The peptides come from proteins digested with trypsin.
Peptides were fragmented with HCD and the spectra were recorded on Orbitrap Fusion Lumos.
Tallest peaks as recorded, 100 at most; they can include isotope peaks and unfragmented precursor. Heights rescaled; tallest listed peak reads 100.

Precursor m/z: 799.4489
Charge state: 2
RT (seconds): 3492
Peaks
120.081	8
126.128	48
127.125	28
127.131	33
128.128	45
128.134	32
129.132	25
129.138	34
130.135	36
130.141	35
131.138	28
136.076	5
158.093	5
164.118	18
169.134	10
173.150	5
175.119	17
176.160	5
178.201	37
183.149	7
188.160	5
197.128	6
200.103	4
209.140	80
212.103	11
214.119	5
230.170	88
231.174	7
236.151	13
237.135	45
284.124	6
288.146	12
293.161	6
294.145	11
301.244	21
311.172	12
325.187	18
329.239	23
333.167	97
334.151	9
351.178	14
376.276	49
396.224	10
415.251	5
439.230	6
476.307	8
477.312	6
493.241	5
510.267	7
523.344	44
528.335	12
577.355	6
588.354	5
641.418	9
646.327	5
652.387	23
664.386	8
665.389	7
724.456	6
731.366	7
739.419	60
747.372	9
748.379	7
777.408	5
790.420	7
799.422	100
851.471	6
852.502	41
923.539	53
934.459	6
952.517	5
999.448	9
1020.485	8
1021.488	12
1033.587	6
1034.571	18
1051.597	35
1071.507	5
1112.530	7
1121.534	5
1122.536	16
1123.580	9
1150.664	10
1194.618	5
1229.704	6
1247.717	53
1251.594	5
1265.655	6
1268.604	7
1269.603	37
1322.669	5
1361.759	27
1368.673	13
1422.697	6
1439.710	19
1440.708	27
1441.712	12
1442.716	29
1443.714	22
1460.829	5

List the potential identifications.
{"HVNPVQALSEFK(tmt)": "99%"}

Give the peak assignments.
376.276 y1; 523.344 y2; 652.387 y3; 739.419 y4; 852.502 y5; 923.539 y6; 1051.597 y7; 1150.664 y8; 1247.717 y9; 1361.759 y10; 1460.829 y11; 237.135 b2; 351.178 b3; 1033.587 y7-H2O; 1034.571 y7-NH3; 1229.704 y9-H2O; 333.167 b3-H2O; 334.151 b3-NH3; 209.140 a2; 169.134 int PV-CO; 197.128 int PV; 200.103 int QA; 212.103 int NP; 214.119 int VN; 311.172 int VNP; 325.187 int PVQ; 396.224 int PVQA; 439.230 int NPVQ; 120.081 imm(F); 230.170 cleaved tag; 126.128 reporter ion; 127.125 reporter ion; 127.131 reporter ion; 128.128 reporter ion; 128.134 reporter ion; 129.132 reporter ion; 129.138 reporter ion; 130.135 reporter ion; 130.141 reporter ion; 131.138 reporter ion; 231.174 cleaved tag+i